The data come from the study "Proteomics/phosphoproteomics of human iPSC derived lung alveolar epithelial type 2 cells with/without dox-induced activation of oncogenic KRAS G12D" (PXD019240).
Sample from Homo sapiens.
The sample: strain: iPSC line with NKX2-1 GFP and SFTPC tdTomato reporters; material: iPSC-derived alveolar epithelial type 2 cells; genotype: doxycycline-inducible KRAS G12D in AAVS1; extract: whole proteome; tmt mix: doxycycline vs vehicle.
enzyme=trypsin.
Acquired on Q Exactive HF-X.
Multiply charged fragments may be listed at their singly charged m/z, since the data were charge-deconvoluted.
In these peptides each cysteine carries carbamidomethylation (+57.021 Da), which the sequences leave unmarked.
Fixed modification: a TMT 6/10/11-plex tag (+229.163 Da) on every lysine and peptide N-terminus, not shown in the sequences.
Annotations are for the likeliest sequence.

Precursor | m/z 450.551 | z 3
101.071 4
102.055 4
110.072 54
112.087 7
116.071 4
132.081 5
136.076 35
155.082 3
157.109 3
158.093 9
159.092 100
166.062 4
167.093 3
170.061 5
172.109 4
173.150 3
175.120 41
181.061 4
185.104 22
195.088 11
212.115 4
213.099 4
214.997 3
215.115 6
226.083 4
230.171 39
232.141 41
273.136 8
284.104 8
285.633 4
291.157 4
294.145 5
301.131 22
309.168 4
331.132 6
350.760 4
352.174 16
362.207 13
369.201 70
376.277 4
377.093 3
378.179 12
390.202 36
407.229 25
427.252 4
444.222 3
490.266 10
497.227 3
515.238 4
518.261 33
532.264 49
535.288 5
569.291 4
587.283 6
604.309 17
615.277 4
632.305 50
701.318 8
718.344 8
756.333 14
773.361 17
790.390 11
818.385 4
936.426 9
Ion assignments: 175.120 -> y1+, 232.141 -> y2+, 369.201 -> y3+, 185.104 -> y3++, 532.264 -> y4+, 718.344 -> y5+, 390.202 -> b1+, 518.261 -> b2+, 632.305 -> b3+, 818.385 -> b4+, 157.109 -> y1-H2O+, 158.093 -> y1-NH3+, 215.115 -> y2-NH3+, 352.174 -> y3-NH3+, 515.238 -> y4-NH3+, 701.318 -> y5-NH3+, 615.277 -> b3-NH3+, 362.207 -> a1+, 490.266 -> a2+, 604.309 -> a3+, 790.390 -> a4+, 167.093 -> internal HG-CO, 195.088 -> internal HG, 273.136 -> internal NW-CO, 301.131 -> internal NW, 101.071 -> imm(Q), 110.072 -> imm(H), 112.087 -> imm(R-NH3), 136.076 -> imm(Y), 159.092 -> imm(W), 230.171 -> tag ion
Best hit: CQNWYHGR (confidence 0.99)
Formula: C56[13C]4H85N18[15N]O15S
Monoisotopic mass: 1348.6298 Da
Explained intensity: 79%
Backbone bonds with an ion: 7 of 7
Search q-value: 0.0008
Taxon: Homo sapiens